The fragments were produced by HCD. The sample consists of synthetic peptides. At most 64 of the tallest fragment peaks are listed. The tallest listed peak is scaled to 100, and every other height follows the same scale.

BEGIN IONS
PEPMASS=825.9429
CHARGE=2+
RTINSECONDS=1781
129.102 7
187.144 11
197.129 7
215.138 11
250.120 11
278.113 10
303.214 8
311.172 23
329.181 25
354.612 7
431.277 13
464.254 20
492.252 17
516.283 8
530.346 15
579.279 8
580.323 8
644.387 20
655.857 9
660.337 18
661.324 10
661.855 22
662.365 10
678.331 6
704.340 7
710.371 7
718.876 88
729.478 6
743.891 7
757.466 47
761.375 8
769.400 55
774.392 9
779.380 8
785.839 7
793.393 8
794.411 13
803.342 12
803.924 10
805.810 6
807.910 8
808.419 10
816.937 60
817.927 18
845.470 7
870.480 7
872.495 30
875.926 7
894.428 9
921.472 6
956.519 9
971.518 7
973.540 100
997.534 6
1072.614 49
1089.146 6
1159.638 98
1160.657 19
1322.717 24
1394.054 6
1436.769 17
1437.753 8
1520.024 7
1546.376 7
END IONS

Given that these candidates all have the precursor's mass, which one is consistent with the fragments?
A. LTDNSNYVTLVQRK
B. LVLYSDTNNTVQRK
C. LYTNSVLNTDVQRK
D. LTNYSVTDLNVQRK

D (LTNYSVTDLNVQRK). Matches (b and y ions) = 7 for A, 4 for B, 10 for C and 21 for D.

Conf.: confident
Fragment annotation: 129.102 y1-H2O, 187.144 a2, 197.129 b2-H2O, 215.138 b2, 250.120 internal NY-CO, 278.113 internal NY, 303.214 y2, 311.172 b3-H2O, 329.181 b3, 431.277 y3, 464.254 a4, 492.252 b4, 530.346 y4, 579.279 b5, 580.323 y10^2+, 644.387 y5, 660.337 b6-H2O, 661.324 b6-NH3, 661.855 y11^2+, 710.371 y12-NH3^2+, 718.876 y12^2+, 743.891 b13-H2O^2+, 757.466 y6, 761.375 b7-H2O, 769.400 y13^2+, 779.380 b7, 816.937 precursor-H2O^2+, 872.495 y7, 894.428 b8, 956.519 y8-NH3, 973.540 y8, 1072.614 y9, 1159.638 y10, 1322.717 y11, 1436.769 y12